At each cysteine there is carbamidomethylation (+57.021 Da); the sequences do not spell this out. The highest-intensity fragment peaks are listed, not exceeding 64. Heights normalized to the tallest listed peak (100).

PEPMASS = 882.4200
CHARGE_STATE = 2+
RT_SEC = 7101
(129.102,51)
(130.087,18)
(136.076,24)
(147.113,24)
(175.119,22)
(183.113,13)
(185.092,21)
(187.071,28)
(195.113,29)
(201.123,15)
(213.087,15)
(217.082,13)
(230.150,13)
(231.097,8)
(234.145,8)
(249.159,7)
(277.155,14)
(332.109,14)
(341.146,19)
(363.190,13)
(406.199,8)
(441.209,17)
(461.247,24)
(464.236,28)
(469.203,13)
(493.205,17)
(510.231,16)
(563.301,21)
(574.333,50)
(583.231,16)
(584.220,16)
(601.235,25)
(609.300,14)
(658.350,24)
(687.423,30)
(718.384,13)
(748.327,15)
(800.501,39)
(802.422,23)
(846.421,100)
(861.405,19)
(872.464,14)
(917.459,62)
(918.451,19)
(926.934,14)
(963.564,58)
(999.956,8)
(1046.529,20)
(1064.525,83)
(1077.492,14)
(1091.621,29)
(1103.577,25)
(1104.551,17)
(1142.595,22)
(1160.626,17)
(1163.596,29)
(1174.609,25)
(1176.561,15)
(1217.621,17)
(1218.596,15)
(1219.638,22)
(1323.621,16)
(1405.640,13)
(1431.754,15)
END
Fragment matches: y1 +K at 147.11; y3 +SE at 363.19; y4 +T at 464.24; y5 +V at 563.30; y8 +PAD at 846.42; y9 +A at 917.46; y10 +F at 1064.53; y11 +V at 1163.60; y12 +C at 1323.62; b4 at 441.21; b5 +C at 601.24; y1-H2O at 129.10; y1-NH3 at 130.09; b2-H2O at 195.11; b5-H2O at 583.23; b5-NH3 at 584.22
Interpretation: [Acetyl]-LGNNCVFAPADVTSEK
Est. probability: 0.99
Modifications: acetylation on the N-terminus
Elemental formula: C75H118N20O27S
Calculated mass: 1762.8196 Da
Mass error: +3.3 ppm
Backbone bonds with an ion: 9 of 15
Taxon: Homo sapiens

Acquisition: The sample derives from Homo sapiens. Digestion was done with trypsin. Fragmentation mode: HCD.